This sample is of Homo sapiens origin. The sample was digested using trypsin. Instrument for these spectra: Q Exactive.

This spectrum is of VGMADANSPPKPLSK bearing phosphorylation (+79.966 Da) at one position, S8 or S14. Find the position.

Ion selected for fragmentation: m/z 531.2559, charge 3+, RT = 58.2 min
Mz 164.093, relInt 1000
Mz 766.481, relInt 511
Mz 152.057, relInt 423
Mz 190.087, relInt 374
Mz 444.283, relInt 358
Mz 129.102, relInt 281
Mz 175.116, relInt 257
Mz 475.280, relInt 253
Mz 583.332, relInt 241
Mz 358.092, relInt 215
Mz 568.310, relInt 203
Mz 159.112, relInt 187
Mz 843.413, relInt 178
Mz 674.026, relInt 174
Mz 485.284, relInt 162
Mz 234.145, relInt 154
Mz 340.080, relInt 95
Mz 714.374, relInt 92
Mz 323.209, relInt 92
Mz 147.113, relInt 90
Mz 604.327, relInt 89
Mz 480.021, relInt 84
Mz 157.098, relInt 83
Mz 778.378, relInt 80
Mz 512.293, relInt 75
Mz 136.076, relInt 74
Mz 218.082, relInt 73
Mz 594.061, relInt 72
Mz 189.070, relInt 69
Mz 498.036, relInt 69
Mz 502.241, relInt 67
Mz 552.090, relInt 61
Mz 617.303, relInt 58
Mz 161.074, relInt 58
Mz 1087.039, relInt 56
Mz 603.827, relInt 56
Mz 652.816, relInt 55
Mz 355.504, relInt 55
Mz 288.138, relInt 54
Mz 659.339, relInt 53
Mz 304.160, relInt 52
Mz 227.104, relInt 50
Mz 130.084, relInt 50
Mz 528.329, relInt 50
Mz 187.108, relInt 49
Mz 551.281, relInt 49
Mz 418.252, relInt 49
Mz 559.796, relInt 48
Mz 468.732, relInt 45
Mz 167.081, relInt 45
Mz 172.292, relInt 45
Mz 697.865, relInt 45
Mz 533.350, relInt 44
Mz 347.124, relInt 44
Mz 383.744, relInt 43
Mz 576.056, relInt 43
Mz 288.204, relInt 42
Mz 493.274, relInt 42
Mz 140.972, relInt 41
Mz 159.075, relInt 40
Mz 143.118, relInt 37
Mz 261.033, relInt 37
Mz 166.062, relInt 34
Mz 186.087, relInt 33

S8, not S14, is consistent with y2 at 234.145, y4 at 444.283 and y7 at 766.481. The site is S8, and the peptide is written VGMADANS[Phospho]PPKPLSK.

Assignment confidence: very strong
Peak labels: y1 at 147.113 | y2 at 234.145 | y4 at 444.283 | y7 at 766.481 | y7²⁺ at 383.744 | y11²⁺ at 617.303 | y12²⁺ at 652.816 | b2 at 157.098 | b3 at 288.138 | y1-NH3 at 130.084 | y8-H3PO4²⁺ at 418.252 | y9-H3PO4²⁺ at 475.280 | y11-H3PO4²⁺ at 568.310 | y12-H3PO4²⁺ at 603.827 | y14-H3PO4²⁺ at 697.865 | a2 at 129.102 | int PPK at 323.209